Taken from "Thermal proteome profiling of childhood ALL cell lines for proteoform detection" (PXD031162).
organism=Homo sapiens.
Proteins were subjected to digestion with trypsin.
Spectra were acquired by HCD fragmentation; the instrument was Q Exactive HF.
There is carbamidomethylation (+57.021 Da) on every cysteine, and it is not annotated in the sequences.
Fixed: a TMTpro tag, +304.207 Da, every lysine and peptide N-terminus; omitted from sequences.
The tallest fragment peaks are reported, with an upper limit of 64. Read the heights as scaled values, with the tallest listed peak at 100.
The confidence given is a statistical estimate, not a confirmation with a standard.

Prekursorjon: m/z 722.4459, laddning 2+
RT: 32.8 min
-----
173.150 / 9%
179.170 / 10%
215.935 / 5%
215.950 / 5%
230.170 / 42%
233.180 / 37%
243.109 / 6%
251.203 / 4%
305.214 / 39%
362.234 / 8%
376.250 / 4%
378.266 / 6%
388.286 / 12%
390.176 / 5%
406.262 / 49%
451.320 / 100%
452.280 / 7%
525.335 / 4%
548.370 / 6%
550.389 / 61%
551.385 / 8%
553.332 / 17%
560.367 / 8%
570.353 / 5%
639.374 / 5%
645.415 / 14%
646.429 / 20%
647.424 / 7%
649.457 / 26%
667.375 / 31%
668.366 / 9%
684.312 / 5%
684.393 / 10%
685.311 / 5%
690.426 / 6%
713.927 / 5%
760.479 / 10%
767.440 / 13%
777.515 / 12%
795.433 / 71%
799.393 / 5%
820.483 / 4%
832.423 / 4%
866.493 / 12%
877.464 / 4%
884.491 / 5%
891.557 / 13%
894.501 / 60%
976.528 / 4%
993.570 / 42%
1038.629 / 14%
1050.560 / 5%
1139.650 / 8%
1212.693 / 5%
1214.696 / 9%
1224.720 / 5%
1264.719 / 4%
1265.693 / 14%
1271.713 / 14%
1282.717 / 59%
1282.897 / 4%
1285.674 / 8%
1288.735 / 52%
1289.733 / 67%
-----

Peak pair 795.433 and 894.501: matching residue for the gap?
The residue mass of valine (V) is 99.068, which matches the gap of 99.068.

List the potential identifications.
- TFNQVVK (99%)

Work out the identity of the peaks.
m/z 243.109: int(NQ)
m/z 305.214: cleaved tag
m/z 378.266: a1
m/z 390.176: int(FNQ)
m/z 406.262: b1
m/z 451.320: y1
m/z 525.335: a2
m/z 550.389: y2
m/z 553.332: b2
m/z 639.374: a3
m/z 649.457: y3
m/z 667.375: b3
m/z 713.927: p-NH3²⁺
m/z 767.440: a4
m/z 777.515: y4
m/z 795.433: b4
m/z 891.557: y5
m/z 894.501: b5
m/z 993.570: b6
m/z 1038.629: y6

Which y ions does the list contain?
y1, y2, y3, y4, y5 and y6.

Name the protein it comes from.
G-patch domain and KOW motifs-containing protein (GPKOW, Q92917), residues 186 to 192.